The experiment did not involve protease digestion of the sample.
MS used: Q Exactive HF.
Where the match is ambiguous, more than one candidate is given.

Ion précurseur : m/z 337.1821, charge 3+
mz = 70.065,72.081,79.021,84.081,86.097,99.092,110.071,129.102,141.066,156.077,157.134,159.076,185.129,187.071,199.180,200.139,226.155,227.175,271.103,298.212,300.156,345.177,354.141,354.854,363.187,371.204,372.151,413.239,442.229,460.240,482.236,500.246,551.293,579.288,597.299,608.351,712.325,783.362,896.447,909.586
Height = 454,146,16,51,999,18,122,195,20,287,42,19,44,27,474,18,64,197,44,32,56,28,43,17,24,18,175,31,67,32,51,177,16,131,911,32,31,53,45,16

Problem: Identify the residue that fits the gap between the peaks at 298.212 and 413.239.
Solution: They sit 115.027 apart, and that matches aspartate (D) (residue mass 115.027).

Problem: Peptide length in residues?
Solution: Its length is 9 residues.

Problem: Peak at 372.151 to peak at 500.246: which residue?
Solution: The difference is 128.095, which corresponds to lysine (K), residue mass 128.095.

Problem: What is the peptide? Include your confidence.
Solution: IIADPKTDH [almost certain, 99%]

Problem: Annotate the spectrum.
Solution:
imm. P 70.07
imm. K-NH3 84.08
imm. L/I 86.10
imm. H 110.07
y1 156.08
int. IA-CO 157.13
int. AD-CO 159.08
int. IA 185.13
int. AD 187.07
a2 199.18
int. PK 226.16
b2 227.18
y2 271.10
b3 298.21
int. IAD 300.16
int. KTD 345.18
y3-H2O 354.14
y3 372.15
b4 413.24
int. DPKT 442.23
y4-H2O 482.24
y4 500.25
y5-H2O 579.29
y5 597.30
y6 712.33
y7 783.36
y8 896.45

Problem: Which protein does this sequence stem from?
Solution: RNA transcription, translation and transport factor protein (RTRAF, Q9Y224, Homo sapiens), residues 229 to 237.

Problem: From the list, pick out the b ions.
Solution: b2, b3 and b4.

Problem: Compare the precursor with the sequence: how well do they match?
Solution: Expected m/z 337.1819; deviation +0.5 ppm.